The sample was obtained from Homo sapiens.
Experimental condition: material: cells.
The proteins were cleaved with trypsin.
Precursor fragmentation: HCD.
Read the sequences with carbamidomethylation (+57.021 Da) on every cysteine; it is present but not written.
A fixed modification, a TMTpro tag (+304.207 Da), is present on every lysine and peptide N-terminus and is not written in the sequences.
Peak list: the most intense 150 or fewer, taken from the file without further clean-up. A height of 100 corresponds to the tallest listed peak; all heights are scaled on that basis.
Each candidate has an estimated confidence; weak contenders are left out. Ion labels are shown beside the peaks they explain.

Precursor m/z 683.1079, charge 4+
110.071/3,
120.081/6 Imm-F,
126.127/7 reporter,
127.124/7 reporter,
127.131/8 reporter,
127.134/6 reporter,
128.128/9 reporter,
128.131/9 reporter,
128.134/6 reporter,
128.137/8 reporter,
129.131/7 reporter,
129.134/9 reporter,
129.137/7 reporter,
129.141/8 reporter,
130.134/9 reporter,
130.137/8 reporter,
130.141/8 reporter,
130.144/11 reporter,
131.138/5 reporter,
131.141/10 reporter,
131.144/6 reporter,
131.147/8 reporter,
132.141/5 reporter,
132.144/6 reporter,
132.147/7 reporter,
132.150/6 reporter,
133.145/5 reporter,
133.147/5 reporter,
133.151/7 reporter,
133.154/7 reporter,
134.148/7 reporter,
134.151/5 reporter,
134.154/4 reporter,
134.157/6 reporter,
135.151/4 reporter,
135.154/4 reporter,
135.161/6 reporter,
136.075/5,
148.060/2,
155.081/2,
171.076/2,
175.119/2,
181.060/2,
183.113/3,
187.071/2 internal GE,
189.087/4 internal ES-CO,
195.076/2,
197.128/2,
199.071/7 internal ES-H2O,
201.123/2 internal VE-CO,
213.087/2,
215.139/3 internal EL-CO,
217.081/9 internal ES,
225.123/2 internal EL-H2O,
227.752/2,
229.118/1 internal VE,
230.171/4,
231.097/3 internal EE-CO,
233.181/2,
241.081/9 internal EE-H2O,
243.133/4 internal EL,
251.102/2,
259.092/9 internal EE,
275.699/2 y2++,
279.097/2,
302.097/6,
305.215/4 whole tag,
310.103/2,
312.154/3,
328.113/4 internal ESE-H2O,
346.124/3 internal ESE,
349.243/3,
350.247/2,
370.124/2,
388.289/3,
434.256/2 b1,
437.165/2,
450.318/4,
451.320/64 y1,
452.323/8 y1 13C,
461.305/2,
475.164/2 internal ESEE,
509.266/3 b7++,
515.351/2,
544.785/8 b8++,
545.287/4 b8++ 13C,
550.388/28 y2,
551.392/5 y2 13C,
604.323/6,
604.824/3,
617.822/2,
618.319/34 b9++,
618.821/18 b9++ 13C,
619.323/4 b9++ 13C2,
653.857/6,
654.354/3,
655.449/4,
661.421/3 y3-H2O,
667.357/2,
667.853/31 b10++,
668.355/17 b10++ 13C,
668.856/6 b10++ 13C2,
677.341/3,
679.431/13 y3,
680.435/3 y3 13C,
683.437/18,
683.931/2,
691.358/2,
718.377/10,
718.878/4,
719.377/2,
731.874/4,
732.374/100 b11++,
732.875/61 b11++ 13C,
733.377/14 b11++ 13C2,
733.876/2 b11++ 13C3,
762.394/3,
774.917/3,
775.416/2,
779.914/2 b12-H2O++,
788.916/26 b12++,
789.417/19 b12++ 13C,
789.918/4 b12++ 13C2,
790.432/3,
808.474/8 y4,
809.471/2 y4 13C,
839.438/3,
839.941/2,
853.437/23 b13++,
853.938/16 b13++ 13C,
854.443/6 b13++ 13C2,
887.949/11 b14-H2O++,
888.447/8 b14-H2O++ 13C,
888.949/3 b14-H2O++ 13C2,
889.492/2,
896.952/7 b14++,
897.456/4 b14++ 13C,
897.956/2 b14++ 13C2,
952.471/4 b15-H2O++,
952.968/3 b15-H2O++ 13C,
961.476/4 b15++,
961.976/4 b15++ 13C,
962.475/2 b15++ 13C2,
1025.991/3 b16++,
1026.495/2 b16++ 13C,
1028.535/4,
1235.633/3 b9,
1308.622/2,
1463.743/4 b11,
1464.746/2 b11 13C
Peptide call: EGRPSGEAFVELESEEEVK
How sure: almost certain, 99%
PTMs: only the fixed ones
Monoisotopic mass: 2728.4052 Da
Precursor mass error: -1.0 ppm
Cleavages seen: 13 of 18
Protein: Heterogeneous nuclear ribonucleoprotein H2 (HNRNPH2, P55795)
Order not fixed by the main ion series: G2-E7